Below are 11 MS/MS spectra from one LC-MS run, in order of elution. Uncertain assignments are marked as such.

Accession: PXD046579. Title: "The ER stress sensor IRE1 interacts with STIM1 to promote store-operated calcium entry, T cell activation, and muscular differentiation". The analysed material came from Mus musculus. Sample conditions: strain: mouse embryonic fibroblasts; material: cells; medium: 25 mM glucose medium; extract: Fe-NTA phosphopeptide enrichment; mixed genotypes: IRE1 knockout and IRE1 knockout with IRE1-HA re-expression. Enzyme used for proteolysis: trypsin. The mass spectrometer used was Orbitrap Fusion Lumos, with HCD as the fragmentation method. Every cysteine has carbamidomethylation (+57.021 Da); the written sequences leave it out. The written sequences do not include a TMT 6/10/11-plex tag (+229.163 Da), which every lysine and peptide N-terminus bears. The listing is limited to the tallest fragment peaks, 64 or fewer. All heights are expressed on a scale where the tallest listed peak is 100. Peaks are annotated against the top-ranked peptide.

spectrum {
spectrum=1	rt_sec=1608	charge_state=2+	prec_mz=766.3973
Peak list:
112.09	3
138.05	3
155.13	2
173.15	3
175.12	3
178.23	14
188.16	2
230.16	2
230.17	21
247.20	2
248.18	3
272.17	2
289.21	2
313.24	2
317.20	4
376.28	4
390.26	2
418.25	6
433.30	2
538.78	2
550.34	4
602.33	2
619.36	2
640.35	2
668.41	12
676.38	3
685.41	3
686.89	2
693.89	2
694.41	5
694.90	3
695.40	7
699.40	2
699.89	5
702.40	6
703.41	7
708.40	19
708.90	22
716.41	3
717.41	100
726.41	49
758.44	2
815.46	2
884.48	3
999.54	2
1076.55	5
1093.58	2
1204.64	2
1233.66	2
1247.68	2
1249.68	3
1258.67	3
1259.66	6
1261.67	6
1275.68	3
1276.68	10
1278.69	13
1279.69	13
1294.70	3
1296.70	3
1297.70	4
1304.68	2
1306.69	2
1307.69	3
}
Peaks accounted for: 112.09 (imm(R-NH3)), 230.17 (whole tag), 289.21 (a1), 317.20 (b1), 376.28 (y1), 390.26 (a2), 418.25 (b2), 550.34 (y3), 602.33 (b4), 619.36 (y4-H3PO4), 676.38 (y5-H3PO4), 717.41 (precursor-H3PO4^2), 758.44 (b5), 815.46 (b6), 884.48 (b7-H3PO4)
Interpretation: STPSRGS(+79.97)SSK (prob. 98%)

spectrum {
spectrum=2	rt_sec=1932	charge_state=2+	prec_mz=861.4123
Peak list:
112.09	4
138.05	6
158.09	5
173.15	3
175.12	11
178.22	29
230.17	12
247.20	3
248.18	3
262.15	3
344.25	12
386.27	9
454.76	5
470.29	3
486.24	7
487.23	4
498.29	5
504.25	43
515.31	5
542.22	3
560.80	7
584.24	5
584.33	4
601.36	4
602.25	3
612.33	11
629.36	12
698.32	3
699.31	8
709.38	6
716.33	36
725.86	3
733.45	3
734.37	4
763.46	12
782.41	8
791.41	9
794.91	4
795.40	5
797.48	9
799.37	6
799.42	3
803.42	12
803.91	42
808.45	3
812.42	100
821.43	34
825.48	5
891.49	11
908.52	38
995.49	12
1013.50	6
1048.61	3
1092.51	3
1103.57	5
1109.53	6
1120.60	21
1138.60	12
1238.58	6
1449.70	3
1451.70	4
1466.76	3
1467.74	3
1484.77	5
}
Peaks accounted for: 112.09 (imm(R-NH3)), 158.09 (y1-NH3), 175.12 (y1), 230.17 (whole tag), 262.15 (y2), 386.27 (b1), 454.76 (b6-H3PO4^2), 486.24 (y4-H2O), 487.23 (y4-NH3), 498.29 (b2-NH3), 504.25 (y4), 515.31 (b2), 542.22 (int. PDQNS), 560.80 (b8-H3PO4^2), 601.36 (a3), 602.25 (y5-NH3), 612.33 (b3-NH3), 629.36 (b3), 698.32 (y6-H2O), 699.31 (y6-NH3), 709.38 (b4-NH3), 716.33 (y6), 797.48 (a5), 799.37 (y7-H3PO4), 808.45 (b5-NH3), 812.42 (precursor-H3PO4^2), 825.48 (b5), 908.52 (b6-H3PO4), 995.49 (y9-H3PO4), 1109.53 (y10-H3PO4), 1120.60 (b8-H3PO4), 1238.58 (y11-H3PO4)
Interpretation: RENPVT(+79.97)PDQNSR (prob. 99%)

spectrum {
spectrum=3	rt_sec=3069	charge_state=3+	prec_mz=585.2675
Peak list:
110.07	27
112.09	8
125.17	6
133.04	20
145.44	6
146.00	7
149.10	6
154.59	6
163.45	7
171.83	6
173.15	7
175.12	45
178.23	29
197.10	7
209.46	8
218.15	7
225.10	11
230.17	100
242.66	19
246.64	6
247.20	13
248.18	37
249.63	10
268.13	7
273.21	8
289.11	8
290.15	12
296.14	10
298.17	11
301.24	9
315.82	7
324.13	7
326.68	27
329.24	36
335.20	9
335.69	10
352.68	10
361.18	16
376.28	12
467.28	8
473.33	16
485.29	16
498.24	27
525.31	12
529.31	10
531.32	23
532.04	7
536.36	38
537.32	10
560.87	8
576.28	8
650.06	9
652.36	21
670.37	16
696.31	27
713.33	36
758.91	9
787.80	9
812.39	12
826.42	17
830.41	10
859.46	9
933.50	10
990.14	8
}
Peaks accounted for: 110.07 (imm(H)), 112.09 (imm(R-NH3)), 133.04 (imm(C(cam))), 175.12 (y1), 230.17 (whole tag), 249.63 (y4^2), 290.15 (y2), 296.14 (int. SHA), 301.24 (a1), 324.13 (int. HAD), 329.24 (b1), 361.18 (y3), 485.29 (b3-H3PO4), 498.24 (y4), 670.37 (b5-H3PO4), 696.31 (y6-NH3), 713.33 (y6), 826.42 (y7), 830.41 (b6-H3PO4)
Interpretation: VSS(+79.97)QGCLQSHADR (prob. 70%) or VS(+79.97)SQGCLQSHADR (prob. 30%)

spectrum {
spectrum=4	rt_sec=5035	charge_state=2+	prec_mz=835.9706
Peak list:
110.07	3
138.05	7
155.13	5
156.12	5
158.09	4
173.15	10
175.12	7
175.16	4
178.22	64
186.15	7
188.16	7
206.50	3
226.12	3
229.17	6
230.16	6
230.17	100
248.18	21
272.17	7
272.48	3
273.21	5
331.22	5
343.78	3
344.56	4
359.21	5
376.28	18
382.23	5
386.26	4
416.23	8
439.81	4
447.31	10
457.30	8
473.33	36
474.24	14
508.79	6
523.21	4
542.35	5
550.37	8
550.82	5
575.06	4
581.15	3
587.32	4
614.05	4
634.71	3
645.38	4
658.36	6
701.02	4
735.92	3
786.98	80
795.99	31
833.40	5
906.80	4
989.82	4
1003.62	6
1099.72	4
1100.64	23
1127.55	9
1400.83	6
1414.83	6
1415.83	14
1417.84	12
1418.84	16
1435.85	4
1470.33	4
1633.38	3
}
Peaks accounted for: 230.17 (whole tag), 331.22 (a1), 359.21 (b1), 376.28 (y1), 473.33 (y2), 474.24 (b2), 542.35 (y3-H3PO4), 550.37 (y6-H3PO4^2), 550.82 (b6-H3PO4^2), 587.32 (b3), 786.98 (precursor-H3PO4^2), 1099.72 (y6-H3PO4), 1100.64 (b6-H3PO4)
Interpretation: EDLSKS(+79.97)PK (prob. 90%) or EDLS(+79.97)KSPK (prob. 5%)

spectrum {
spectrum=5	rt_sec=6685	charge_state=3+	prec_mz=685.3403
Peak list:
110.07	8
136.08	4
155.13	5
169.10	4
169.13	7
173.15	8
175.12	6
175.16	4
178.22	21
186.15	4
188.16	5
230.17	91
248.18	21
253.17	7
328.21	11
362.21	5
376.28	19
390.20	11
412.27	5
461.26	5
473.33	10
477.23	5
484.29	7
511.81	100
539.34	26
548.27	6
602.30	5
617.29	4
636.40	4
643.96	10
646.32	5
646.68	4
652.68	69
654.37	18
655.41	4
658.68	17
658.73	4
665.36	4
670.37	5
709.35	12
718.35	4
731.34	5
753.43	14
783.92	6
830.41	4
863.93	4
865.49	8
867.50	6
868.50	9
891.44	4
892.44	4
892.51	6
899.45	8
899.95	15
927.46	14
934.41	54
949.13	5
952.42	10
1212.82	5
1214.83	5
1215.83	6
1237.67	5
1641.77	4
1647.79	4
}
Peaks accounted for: 136.08 (imm(Y)), 230.17 (whole tag), 362.21 (a1), 376.28 (y1), 390.20 (b1), 477.23 (b2), 484.29 (int. DLRV), 511.81 (y6^2), 539.34 (y2), 548.27 (b3), 602.30 (b9-H3PO4^2), 617.29 (b4-H3PO4), 652.68 (precursor-H3PO4^3), 654.37 (y3), 670.37 (y9^2), 709.35 (b11-H3PO4^2), 718.35 (b5-H3PO4), 753.43 (y4), 783.92 (y12-H3PO4^2), 892.51 (y5-NH3), 934.41 (b7-H3PO4), 1647.79 (y12-NH3)
Interpretation: CSAS(+79.97)TTDLRVDYK (prob. 90%)

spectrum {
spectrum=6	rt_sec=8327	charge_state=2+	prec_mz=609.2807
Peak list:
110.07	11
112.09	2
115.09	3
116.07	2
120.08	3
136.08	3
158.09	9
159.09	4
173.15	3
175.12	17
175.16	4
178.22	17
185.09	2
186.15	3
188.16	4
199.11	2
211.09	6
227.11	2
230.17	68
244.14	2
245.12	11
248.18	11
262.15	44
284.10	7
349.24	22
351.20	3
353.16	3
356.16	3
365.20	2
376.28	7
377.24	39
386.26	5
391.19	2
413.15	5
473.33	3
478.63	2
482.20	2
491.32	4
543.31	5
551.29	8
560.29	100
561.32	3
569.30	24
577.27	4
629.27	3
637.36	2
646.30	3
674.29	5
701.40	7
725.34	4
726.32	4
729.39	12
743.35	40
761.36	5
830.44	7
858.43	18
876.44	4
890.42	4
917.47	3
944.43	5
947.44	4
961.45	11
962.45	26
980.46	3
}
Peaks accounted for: 112.09 (imm(R-NH3)), 120.08 (imm(F)), 158.09 (y1-NH3), 159.09 (imm(W)), 175.12 (y1), 230.17 (whole tag), 244.14 (y2-H2O), 245.12 (y2-NH3), 262.15 (y2), 349.24 (a1), 377.24 (b1), 391.19 (y3), 543.31 (b3-H3PO4), 560.29 (precursor-H3PO4^2), 577.27 (y4), 646.30 (y5-H3PO4), 729.39 (b4-H3PO4), 743.35 (y6-H3PO4), 858.43 (b5-H3PO4)
Interpretation: FPS(+79.97)WESR (prob. 99%)

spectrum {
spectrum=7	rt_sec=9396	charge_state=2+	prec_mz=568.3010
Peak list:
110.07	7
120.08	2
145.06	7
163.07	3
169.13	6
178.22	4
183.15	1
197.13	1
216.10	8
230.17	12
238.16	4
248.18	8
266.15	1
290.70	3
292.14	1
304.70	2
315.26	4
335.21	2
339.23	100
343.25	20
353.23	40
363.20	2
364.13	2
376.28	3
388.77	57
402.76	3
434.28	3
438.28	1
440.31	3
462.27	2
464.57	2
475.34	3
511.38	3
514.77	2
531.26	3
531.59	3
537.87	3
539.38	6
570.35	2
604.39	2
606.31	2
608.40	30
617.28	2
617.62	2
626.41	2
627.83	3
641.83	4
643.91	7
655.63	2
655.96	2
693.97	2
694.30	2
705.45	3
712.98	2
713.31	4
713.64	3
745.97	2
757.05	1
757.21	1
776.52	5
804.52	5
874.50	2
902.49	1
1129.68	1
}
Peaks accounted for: 145.06 (y2-H2O), 163.07 (y2), 216.10 (y3-H2O), 230.17 (whole tag), 315.26 (a1), 343.25 (b1), 364.13 (int. PVS(+79.97)), 440.31 (b2), 511.38 (a3), 539.38 (b3), 608.40 (b4-H3PO4), 705.45 (b5-H3PO4), 804.52 (b6-H3PO4), 874.50 (a6), 902.49 (b6)
Interpretation: LPVS(+79.97)PVAGS (prob. 99%)

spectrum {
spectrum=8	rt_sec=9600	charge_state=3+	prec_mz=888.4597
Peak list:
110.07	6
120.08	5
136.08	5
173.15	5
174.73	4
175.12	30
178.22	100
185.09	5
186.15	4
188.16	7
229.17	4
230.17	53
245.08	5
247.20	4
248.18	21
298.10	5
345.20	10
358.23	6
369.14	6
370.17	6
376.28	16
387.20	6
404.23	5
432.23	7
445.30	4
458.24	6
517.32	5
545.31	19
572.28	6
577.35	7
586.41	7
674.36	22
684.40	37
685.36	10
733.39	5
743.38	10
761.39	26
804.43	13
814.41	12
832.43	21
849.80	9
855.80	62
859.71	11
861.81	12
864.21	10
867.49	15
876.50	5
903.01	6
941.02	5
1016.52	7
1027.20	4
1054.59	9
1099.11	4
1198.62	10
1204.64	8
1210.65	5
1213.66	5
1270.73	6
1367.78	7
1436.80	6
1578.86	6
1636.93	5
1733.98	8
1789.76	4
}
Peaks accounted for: 175.12 (y1), 185.09 (int. PS), 230.17 (whole tag), 345.20 (b1), 370.17 (y3-NH3), 387.20 (y3), 404.23 (a2), 432.23 (b2), 458.24 (y4), 517.32 (a3), 545.31 (b3), 572.28 (y5), 674.36 (b4), 684.40 (y10^2), 685.36 (y6), 733.39 (a5), 743.38 (b5-H2O), 761.39 (b5), 804.43 (a6), 814.41 (y7), 832.43 (b6), 855.80 (precursor-H3PO4^3), 867.49 (y14-H3PO4^2), 876.50 (b13-H3PO4^2), 903.01 (y15-H3PO4^2), 941.02 (b14-H3PO4^2), 1016.52 (b8), 1054.59 (b16-H3PO4^2), 1198.62 (b10-H3PO4), 1270.73 (y9), 1367.78 (y10), 1436.80 (y11-H3PO4), 1636.93 (y13-H3PO4), 1733.98 (y14-H3PO4)
Interpretation: DSLESAPSLS(+79.97)PVKELNAPDR (prob. 98%)

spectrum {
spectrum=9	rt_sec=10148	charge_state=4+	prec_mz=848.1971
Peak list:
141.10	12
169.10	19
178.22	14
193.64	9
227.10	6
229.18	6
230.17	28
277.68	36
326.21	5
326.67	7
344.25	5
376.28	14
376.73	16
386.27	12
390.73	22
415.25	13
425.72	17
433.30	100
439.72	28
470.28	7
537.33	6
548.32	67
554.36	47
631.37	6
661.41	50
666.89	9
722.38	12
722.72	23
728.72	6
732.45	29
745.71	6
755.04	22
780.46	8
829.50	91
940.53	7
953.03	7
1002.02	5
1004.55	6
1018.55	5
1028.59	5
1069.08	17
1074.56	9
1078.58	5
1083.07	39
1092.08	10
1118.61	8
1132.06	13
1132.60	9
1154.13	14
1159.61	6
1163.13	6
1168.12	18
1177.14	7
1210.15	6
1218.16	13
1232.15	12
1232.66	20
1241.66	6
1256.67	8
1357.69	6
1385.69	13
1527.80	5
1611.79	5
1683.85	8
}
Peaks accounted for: 141.10 (int. PA-CO), 169.10 (int. PA), 193.64 (b1^2), 227.10 (int. PE), 230.17 (whole tag), 277.68 (b3-H3PO4^2), 326.21 (b4-H3PO4^2), 326.67 (b3^2), 376.28 (y1), 386.27 (b1), 390.73 (b5-H3PO4^2), 415.25 (y6^2), 433.30 (y2), 439.72 (b5^2), 470.28 (y7-H2O^2), 548.32 (y3), 554.36 (b3-H3PO4), 661.41 (y4), 732.45 (y5), 755.04 (b16^3), 780.46 (b5-H3PO4), 829.50 (y6), 940.53 (y7-NH3), 953.03 (b14-H3PO4^2), 1002.02 (b14^2), 1018.55 (b15-H3PO4^2), 1028.59 (y8), 1078.58 (y17-NH3^2), 1083.07 (b16-H3PO4^2), 1132.06 (b16^2), 1132.60 (b17-H3PO4^2), 1168.12 (b18-H3PO4^2), 1232.15 (b19-H3PO4^2), 1232.66 (b19-H3PO4^2 isotope), 1256.67 (y20^2)
Interpretation: RVS(+79.97)PEPELQLRPYQMEVAQPALDGK (prob. 99%)

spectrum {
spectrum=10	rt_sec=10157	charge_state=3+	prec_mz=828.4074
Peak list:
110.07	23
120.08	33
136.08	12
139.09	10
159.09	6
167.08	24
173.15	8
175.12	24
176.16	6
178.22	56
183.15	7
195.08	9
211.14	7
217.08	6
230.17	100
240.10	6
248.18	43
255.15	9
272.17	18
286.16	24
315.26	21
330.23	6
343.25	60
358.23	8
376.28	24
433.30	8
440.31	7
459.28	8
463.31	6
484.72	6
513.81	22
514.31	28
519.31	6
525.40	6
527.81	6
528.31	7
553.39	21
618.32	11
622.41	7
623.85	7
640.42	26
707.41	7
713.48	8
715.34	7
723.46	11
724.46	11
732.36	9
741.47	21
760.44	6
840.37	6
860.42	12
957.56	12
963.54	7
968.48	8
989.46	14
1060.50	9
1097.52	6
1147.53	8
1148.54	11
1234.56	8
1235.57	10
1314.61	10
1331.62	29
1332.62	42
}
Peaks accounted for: 120.08 (imm(F)), 175.12 (y1), 230.17 (whole tag), 255.15 (y2-NH3), 272.17 (y2), 315.26 (a1), 343.25 (b1), 440.31 (b2), 525.40 (a3), 553.39 (b3), 618.32 (y6), 622.41 (b4-H2O), 640.42 (b4), 713.48 (a5), 715.34 (y7-NH3), 723.46 (b5-H2O), 732.36 (y7), 741.47 (b5), 860.42 (y8), 957.56 (b7-H3PO4), 989.46 (y9), 1060.50 (y10), 1147.53 (y11), 1148.54 (y11 isotope), 1234.56 (y12), 1235.57 (y12 isotope), 1331.62 (y13), 1332.62 (y13 isotope)
Interpretation: IPISTFS(+79.97)PPSSAEQNSSATPR (prob. 99%)

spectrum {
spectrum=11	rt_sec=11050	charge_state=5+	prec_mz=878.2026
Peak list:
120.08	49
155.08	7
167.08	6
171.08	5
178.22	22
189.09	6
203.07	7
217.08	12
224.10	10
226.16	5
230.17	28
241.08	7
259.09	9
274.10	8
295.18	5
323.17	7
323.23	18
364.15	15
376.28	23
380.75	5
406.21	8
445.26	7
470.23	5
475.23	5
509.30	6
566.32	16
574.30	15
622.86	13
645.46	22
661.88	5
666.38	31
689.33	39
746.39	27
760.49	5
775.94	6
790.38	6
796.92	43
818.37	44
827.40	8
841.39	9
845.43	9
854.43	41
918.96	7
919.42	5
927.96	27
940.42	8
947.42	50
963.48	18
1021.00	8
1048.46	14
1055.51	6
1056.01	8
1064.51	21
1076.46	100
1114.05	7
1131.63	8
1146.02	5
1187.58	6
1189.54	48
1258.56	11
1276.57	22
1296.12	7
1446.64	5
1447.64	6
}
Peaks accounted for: 120.08 (imm(F)), 155.08 (int. PG), 171.08 (int. ST-H2O), 189.09 (int. ST), 203.07 (int. SD), 217.08 (int. SE), 230.17 (whole tag), 241.08 (int. EE-H2O), 259.09 (int. EE), 274.10 (int. SDA), 323.23 (y3^2), 364.15 (int. SEF), 376.28 (y1), 380.75 (y4^2), 445.26 (b2), 470.23 (int. PGVSE), 509.30 (y6^2), 566.32 (y7^2), 574.30 (b3), 622.86 (y8^2), 645.46 (y3), 666.38 (y9^2), 689.33 (b4), 746.39 (y10^2), 760.49 (y4), 790.38 (a5), 796.92 (y11^2), 818.37 (b5), 845.43 (y12-H2O^2), 854.43 (y12^2), 918.96 (y13-H2O^2), 919.42 (a6), 927.96 (y13^2), 947.42 (b6), 963.48 (y14^2), 1021.00 (y15^2), 1048.46 (a7), 1055.51 (y16-H2O^2), 1056.01 (y16-NH3^2), 1064.51 (y16^2), 1076.46 (b7), 1114.05 (y17^2), 1131.63 (y7), 1187.58 (y18^2), 1189.54 (b8), 1258.56 (b9-H2O), 1276.57 (b9), 1446.64 (b11-H3PO4), 1447.64 (b11-H3PO4 isotope)
Interpretation: SQEDEEEISTS(+79.97)PGVSEFVSDAFDTCSLNQEDLRK (prob. 80%) or SQEDEEEISTSPGVS(+79.97)EFVSDAFDTCSLNQEDLRK (prob. 15%)